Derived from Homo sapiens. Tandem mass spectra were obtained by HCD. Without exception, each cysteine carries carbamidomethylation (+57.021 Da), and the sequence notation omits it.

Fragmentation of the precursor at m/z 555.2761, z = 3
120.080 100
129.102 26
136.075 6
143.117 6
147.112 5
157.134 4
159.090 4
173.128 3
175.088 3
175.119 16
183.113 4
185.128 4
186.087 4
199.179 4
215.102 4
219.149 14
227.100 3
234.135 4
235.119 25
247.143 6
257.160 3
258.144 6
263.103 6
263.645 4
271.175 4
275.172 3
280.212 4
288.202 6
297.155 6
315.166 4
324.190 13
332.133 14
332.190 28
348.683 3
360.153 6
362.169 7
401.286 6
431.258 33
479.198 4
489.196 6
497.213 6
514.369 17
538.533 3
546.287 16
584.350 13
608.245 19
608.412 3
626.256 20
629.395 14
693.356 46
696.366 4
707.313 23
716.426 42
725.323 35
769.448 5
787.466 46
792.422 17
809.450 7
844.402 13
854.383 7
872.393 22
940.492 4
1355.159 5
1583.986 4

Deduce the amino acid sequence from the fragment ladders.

The precursor appears at m/z 555.2761 with charge 3+; its neutral mass is 1662.806 Da.

y-ion ladder, read starting at the C-terminus, from H2O plus a proton (19.018):
y1 147.112: +128.094 = K
y2 275.172: +128.060 = Q
y3 332.190: +57.018 = G
y4 431.258: +99.068 = V
y5 546.287: +115.029 = D
y6 693.356: +147.069 = F
y7 792.422: +99.066 = V
Mass difference, last y ion to MH+: 871.39 = an open gap

b series (read from the N-terminus; start 1.007, a proton):
b2 235.119: +234.112 = tentatively A + Y, or F + S, or H + P, order unknown
b4 497.213: +262.094 = tentatively D + F, or M + M, order unknown
b5 626.256: +129.043 = E
b6 725.323: +99.067 = V
b7 872.393: +147.070 = F

Together the steps give [234.112][262.094]EVFVFDVGQK, with each open stretch written as its mass.

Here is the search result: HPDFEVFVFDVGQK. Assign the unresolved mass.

- HP: calculated 234.112, observed 234.112
- DF: calculated 262.095, observed 262.094
Total: 1662.804 Da calculated, 1662.806 Da from the precursor.

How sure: 0.99
Ion assignments:
y_1: 147.112
y_2: 275.172
y_3: 332.190
y_4: 431.258
y_5: 546.287
y_6: 693.356
y_7: 792.422
b_2: 235.119
b_4: 497.213
b_5: 626.256
b_6: 725.323
b_7: 872.393
y_1-H2O: 129.102
y_2-H2O: 257.160
y_2-NH3: 258.144
y_3-NH3: 315.166
b_3-H2O: 332.133
b_4-H2O: 479.198
b_5-H2O: 608.245
b_6-H2O: 707.313
b_7-H2O: 854.383
a_7: 844.402
internal-GQ: 186.087
internal-DV: 215.102
internal-VF-CO: 219.149
internal-VF: 247.143
internal-DF: 263.103
internal-PDF: 360.153
internal-VFD: 362.169
internal-PDFE: 489.196
imm. F: 120.080